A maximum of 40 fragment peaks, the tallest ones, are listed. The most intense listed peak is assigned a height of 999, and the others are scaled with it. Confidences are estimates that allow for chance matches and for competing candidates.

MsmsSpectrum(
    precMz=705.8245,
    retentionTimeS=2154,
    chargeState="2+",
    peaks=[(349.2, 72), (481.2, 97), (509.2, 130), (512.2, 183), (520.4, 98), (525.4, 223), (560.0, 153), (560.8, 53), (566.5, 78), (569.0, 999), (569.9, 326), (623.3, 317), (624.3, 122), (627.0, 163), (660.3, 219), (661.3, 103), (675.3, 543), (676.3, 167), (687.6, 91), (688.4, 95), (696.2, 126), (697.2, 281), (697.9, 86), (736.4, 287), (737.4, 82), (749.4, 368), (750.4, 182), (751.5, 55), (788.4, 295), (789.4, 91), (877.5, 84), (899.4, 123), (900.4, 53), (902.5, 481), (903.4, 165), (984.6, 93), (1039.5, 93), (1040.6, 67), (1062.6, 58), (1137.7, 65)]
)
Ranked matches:
1) (-17.03)-QYPHNIYYSSR (confident, 99%)
Mods: cyclisation to pyroglutamate on the N-terminus | Chemical formula: C65H87N17O19 | Calculated mass: 1409.6364 Da | Cleavages seen: 7 of 10 | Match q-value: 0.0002 | Residues the ladder does not order: Q1-Y2, S9-R11
Ion assignments:
- 349.2: y3
- 481.2: a4
- 509.2: b4
- 512.2: y4
- 520.4: y8 2+
- 569.0: y9 2+
- 623.3: b5
- 624.3: b5 13C
- 675.3: y5
- 676.3: y5 13C
- 736.4: b6
- 737.4: b6 13C
- 788.4: y6
- 789.4: y6 13C
- 899.4: b7
- 900.4: b7 13C
- 902.5: y7
- 903.4: y7 13C
- 1039.5: y8
- 1040.6: y8 13C
- 1062.6: b8

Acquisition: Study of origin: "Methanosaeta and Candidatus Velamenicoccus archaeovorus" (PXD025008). Sample details: run type: fraction series; organism: Methanosaeta and Candidatus Velamenicoccus archaeovorus (enrichment culture); material: cells; medium: methanogenic medium with limonene as carbon source; extract: 10 000 S pellet (10kS cells); fraction: gel slice 02. Protein digestion was performed with trypsin. Instrument: LTQ Orbitrap Velos; fragmentation: CID. Fragment m/z values are accurate only to about 0.5.